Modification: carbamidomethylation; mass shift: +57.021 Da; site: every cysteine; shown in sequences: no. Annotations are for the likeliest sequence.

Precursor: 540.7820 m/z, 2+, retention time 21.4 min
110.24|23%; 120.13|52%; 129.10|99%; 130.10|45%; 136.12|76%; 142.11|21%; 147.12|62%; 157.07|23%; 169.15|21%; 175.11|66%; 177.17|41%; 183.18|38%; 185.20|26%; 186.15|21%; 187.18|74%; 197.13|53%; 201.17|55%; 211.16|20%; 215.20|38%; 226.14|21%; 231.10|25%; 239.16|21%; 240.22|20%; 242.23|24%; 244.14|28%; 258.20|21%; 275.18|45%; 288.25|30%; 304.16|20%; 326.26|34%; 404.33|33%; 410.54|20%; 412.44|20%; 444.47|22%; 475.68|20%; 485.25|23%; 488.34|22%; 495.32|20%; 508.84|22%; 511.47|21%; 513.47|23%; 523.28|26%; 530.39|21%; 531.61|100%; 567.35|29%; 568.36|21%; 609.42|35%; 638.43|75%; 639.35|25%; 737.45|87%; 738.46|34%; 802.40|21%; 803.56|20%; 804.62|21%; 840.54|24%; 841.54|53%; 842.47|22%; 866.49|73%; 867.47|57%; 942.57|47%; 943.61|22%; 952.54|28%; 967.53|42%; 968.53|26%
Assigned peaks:
  136.12 Y immonium
  147.12 y1
  187.18 a2
  197.13 b2-H2O
  215.20 b2
  258.20 y3-NH3
  275.18 y3
  326.26 b3-H2O
  404.33 y4
  531.61 precursor-H2O++
  567.35 y5
  638.43 y6
  639.35 y6 M+1
  737.45 y7
  738.46 y7 M+1
  866.49 y8
  967.53 y9
  968.53 y9 M+1
Proposed peptide: LTEVAYEGAK (0.99)
PTMs: none | Formula: C48H77N11O17 | Matched intensity: 40% | Protein match: MARVEL domain-containing protein (A0A913WUG3) | Observed mass: 1079.549 Da | Stretches of unproven order: G8-A9

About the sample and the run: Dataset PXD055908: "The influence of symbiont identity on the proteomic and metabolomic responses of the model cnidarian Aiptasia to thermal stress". Species: Exaiptasia diaphana. Sample details: material: host tissue fraction (symbionts removed). For digestion, trypsin was used. Instrument: Orbitrap Fusion Lumos (fragmentation by HCD). Expect fragment mass errors of up to 0.5 m/z.